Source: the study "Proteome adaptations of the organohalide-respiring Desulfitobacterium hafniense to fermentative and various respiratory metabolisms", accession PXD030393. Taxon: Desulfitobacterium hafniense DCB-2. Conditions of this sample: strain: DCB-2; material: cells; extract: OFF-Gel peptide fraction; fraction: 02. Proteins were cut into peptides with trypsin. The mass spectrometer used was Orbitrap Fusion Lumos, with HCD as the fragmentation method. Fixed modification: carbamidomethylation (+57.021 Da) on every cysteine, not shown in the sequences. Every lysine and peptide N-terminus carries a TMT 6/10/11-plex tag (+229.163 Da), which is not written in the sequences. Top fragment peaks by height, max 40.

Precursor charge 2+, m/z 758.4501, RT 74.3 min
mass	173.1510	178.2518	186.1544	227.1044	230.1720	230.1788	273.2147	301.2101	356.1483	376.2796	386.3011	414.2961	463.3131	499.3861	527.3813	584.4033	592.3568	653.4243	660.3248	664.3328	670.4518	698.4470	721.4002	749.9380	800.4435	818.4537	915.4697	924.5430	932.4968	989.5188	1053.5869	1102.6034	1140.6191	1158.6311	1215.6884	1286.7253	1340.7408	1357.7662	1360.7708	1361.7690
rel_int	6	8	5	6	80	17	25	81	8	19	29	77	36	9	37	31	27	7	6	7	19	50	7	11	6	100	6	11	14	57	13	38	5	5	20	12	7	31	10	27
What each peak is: y1 +K at 376.2796, y2 +S at 463.3131, y3 +E at 592.3568, y4 +E at 721.4002, y5 +P at 818.4537, y6 +N at 932.4968, y7 +G at 989.5188, y8 +I at 1102.6034, y9 +I at 1215.6884, b1 +A at 301.2101, b2 +I at 414.2961, b3 +I at 527.3813, b4 +G at 584.4033, b5 +N at 698.4470, b7 +PE at 924.5430, b8 +E at 1053.5869, b9 +S at 1140.6191, y5-H2O at 800.4435, y6-NH3 at 915.4697, a1 at 273.2147, a2 at 386.3011, a3 at 499.3861, a5 at 670.4518, p-NH3^2+ at 749.9380, internal PE at 227.1044, internal PEE at 356.1483, intact tag at 230.1720
Possible identities:
  AIIGNPEESK [confident, 99%]
Modified residues: only the fixed ones
Calculated monoisotopic mass: 1514.8710 Da
Precursor mass error: +9.7 ppm
Explained intensity: 85%
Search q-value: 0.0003
Protein: Diaminopimelate decarboxylase (lysA, B8G0D4)
Protein positions: 152-161
Taxon: Desulfitobacterium hafniense
Peptide ends: one end was not made by the enzyme